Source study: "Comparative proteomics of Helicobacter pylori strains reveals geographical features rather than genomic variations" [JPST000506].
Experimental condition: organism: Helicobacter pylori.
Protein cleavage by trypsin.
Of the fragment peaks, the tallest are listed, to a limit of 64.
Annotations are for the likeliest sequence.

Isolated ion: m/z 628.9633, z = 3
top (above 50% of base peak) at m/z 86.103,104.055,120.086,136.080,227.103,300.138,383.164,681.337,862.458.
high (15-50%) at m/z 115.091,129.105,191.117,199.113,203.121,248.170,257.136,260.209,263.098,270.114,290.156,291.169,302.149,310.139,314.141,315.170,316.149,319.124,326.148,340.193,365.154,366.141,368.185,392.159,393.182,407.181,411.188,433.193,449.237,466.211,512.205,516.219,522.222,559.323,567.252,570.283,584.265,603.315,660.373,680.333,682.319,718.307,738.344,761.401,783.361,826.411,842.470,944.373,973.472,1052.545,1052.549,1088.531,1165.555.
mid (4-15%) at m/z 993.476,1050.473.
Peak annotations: 104.055 = M immonium, 302.149 = b3+, 433.193 = b4+, 559.323 = y6+, 660.373 = y7+, 718.307 = y15-NH3++, 761.401 = y8+, 783.361 = y16-H2O++, 862.458 = y9+, 973.472 = y10-H2O+, 1088.531 = y11+
Top hit: IGMMGYGSPETTTGGNALK (0.90)
PTMs: none; Elemental formula: C79H129N21O28S2; Matched intensity: 17%; Backbone bonds with an ion: 7 of 18; Protein: Protein RecA (recA, P42445); Residues: 200-218; Order taken from the database: I1-M3, G5-S8, P9-E10, G14-K19